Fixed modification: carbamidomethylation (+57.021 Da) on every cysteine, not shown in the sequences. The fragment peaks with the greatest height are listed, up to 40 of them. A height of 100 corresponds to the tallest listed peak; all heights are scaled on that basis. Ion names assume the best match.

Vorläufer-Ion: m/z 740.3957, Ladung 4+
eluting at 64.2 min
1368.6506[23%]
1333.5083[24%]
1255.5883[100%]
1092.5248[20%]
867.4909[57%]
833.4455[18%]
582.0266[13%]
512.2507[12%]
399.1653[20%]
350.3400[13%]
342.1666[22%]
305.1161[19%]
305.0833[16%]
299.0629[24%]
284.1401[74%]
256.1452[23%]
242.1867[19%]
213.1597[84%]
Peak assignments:
833.4455 → y8+
1092.5248 → y11+
1255.5883 → y12+
1368.6506 → y13+
242.1867 → b2+
867.4909 → b8+
213.1597 → IV internal
256.1452 → PW-CO internal
284.1401 → PW internal
399.1653 → DPW internal
512.2507 → IDPW internal
Candidates:
1. LKLPEGTQIVIDPWIYGSDGIKDESGK - 60%
Precursor neutral mass: 2957.554 Da

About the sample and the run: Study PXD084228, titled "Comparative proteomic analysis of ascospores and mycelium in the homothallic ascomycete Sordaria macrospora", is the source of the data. The sample was obtained from Sordaria macrospora. Recorded for this sample: genotype: wild type; medium: SWG medium. Enzymatic digestion was performed using trypsin. Mass spectrometer: Q Exactive HF. Fragmentation method: HCD.